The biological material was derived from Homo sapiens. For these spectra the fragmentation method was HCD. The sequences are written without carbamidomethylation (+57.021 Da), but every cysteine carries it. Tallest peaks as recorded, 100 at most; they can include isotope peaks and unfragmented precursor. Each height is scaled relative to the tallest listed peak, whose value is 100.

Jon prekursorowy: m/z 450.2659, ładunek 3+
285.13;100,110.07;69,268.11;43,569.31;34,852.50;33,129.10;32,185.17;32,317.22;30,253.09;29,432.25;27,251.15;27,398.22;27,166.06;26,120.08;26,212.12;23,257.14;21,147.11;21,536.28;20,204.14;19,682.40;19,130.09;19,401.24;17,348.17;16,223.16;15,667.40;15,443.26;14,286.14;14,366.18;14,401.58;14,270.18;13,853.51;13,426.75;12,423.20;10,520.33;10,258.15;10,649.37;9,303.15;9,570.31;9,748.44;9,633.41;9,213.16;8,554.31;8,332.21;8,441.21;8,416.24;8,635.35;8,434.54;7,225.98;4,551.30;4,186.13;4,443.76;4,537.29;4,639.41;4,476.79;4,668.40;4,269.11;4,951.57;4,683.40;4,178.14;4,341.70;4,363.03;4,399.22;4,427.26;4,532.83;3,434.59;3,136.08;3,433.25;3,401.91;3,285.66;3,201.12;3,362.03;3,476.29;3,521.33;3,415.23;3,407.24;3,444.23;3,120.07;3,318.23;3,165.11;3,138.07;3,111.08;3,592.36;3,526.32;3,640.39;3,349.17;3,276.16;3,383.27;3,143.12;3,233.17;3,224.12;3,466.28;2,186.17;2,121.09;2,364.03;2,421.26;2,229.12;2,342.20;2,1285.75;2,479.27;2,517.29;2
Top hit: FHLVGLLHDLGK, probability 0.99
Backbone bonds with an ion: 11 of 11 | Protein match: Inositol oxygenase (MIOX, Q9UGB7) | Protein positions: 116-127
Interpreted peaks: 110.07 -> immonium H; 111.08 -> immonium H iso1; 120.08 -> immonium F; 121.09 -> immonium F iso1; 129.10 -> y1-H2O; 130.09 -> y1-NH3; 147.11 -> y1; 185.17 -> LV-CO internal; 186.13 -> y2-H2O; 186.17 -> LV-CO internal iso1; 201.12 -> DL-CO internal; 204.14 -> y2; 213.16 -> LV internal; 223.16 -> HL-CO internal; 229.12 -> DL internal; 251.15 -> HL internal; 253.09 -> HD internal; 257.14 -> a2; 270.18 -> LVG internal; 285.13 -> b2; 286.14 -> DLG internal; 317.22 -> y3; 318.23 -> y3 iso1; 341.70 -> y6++; 342.20 -> y6++ iso1; 366.18 -> LHD internal; 383.27 -> LVGL internal; 398.22 -> b3; 399.22 -> b3 iso1; 401.24 -> y11+++; 401.58 -> y11+++ iso1; 401.91 -> y11+++ iso2; 407.24 -> HLVG internal; 415.23 -> y4-NH3; 421.26 -> GLLH internal; 423.20 -> HDLG internal; 426.75 -> y8++; 427.26 -> y8++ iso1; 432.25 -> y4; 433.25 -> y4 iso1; 476.29 -> y9++; 479.27 -> LLHD internal; 526.32 -> a5; 532.83 -> y10++; 551.30 -> y5-H2O; 554.31 -> b5; 569.31 -> y5; 570.31 -> y5 iso1; 592.36 -> y11-H2O++; 639.41 -> a6; 667.40 -> b6; 668.40 -> b6 iso1; 682.40 -> y6; 683.40 -> y6 iso1; 852.50 -> y8; 853.51 -> y8 iso1; 951.57 -> y9